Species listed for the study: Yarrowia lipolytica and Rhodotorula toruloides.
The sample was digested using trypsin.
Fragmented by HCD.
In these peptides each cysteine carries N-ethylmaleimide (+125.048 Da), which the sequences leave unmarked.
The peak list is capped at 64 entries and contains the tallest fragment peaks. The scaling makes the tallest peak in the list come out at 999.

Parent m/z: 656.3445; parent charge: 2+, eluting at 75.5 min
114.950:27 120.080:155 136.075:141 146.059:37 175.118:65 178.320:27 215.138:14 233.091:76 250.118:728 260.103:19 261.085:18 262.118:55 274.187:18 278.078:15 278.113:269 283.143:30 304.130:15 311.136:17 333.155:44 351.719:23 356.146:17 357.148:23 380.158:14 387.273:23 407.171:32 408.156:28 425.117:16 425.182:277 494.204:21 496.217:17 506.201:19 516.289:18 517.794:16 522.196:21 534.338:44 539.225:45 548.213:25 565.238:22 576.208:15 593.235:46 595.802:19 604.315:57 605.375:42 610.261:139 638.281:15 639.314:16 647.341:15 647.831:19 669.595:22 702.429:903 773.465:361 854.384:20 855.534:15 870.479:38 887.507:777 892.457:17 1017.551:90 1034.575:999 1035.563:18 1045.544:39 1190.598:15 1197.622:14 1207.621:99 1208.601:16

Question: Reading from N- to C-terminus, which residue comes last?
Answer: R, that is, arginine.

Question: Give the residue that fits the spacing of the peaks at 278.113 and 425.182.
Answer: With a residue mass of 147.068, phenylalanine (F) matches the gap of 147.069.

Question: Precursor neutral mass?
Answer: First m/z − 1.00728, then × 2: 1310.674 Da.

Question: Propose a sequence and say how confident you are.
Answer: NYFNAPAFLVR (99%)

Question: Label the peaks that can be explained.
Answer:
m/z 175.118: y1+
m/z 274.187: y2+
m/z 387.273: y3+
m/z 534.338: y4+
m/z 605.375: y5+
m/z 702.429: y6+
m/z 351.719: y6++
m/z 773.465: y7+
m/z 887.507: y8+
m/z 1034.575: y9+
m/z 517.794: y9++
m/z 278.113: b2+
m/z 425.182: b3+
m/z 539.225: b4+
m/z 610.261: b5+
m/z 870.479: y8-NH3+
m/z 1017.551: y9-NH3+
m/z 260.103: b2-H2O+
m/z 261.085: b2-NH3+
m/z 407.171: b3-H2O+
m/z 408.156: b3-NH3+
m/z 522.196: b4-NH3+
m/z 593.235: b5-NH3+
m/z 250.118: a2+
m/z 647.341: parent-H2O++
m/z 647.831: parent-NH3++
m/z 262.118: int(FN)
m/z 283.143: int(YF-CO)
m/z 311.136: int(YF)
m/z 333.155: int(FNA)
m/z 496.217: int(YFNA)
m/z 120.080: imm. F
m/z 136.075: imm. Y

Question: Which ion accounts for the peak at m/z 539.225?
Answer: m/z 539.225 is due to b4+, that is, the first 4 residues (NYFN), charge 1+.

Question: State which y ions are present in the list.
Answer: y1, y2, y3, y4, y5, y6, y7, y8 and y9.